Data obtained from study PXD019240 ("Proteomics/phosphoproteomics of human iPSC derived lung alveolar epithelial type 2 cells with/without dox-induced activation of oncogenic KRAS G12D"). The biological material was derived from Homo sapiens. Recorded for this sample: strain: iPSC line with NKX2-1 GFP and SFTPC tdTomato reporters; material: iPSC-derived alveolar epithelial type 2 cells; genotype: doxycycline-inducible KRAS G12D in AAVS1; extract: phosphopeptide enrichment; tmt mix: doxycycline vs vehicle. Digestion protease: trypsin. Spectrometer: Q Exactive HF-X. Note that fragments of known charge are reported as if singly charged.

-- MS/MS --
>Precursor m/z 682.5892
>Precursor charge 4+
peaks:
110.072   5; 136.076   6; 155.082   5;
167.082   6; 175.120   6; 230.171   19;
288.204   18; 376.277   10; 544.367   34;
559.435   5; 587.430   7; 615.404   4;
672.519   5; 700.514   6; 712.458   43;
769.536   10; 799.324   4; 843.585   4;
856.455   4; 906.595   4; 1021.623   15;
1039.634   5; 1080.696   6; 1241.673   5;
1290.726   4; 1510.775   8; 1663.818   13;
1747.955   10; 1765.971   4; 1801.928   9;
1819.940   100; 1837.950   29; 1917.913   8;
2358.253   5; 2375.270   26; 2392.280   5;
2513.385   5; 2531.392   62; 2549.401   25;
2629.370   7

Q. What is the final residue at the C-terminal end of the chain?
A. That is lysine (K).

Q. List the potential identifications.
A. [TMT6plex]-K[TMT6plex]LS[Phospho]HDAES[Phospho]EREDPAPAK[TMT6plex] - 99%

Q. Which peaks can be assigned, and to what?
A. 376.277 = y1, 544.367 = y3, 615.404 = y4, 712.458 = y5, 1241.673 = y9, 587.430 = b1, 700.514 = b2, 1510.775 = y12-H3PO4, 769.536 = b3-H3PO4, 906.595 = b4-H3PO4, 1021.623 = b5-H3PO4, 1917.913 = b12-H3PO4, 559.435 = a1, 672.519 = a2, 110.072 = Imm-H, 230.171 = cleaved tag

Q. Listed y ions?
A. y1, y3, y4, y5 and y9.

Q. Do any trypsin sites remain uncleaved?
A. The sequence shows 2: after K1 and R10.